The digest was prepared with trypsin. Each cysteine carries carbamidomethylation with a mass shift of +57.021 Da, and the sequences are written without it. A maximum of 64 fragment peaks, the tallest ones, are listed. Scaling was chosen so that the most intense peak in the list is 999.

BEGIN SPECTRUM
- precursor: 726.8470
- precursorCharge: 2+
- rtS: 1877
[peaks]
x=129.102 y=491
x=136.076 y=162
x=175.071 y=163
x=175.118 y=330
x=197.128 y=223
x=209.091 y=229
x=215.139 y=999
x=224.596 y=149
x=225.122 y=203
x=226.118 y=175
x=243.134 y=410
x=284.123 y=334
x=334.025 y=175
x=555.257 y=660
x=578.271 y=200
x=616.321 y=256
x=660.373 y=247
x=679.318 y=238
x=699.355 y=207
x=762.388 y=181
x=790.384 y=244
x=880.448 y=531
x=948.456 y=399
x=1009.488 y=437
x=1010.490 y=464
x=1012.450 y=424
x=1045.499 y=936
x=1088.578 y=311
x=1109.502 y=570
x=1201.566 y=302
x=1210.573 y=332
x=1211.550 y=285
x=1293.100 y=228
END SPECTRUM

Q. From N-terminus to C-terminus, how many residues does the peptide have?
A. Peptide length = 13 residues.

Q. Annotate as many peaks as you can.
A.
y1: 175.118
a2: 215.139
b2-H2O: 225.122
b2: 243.134
PGE internal: 284.123
y10^2: 555.257
y5: 578.271
y6: 679.318
y7-CH4SO: 762.388
y9-CH4SO: 948.456
y9: 1012.450
y10-CH4SO: 1045.499
y10: 1109.502

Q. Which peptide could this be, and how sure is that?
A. ELTPGEFTQM[+15.9949]AGR (0.90)

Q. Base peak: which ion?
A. m/z 215.139 is assigned as a2, that is, the first 2 residues (EL), charge 1+, minus CO.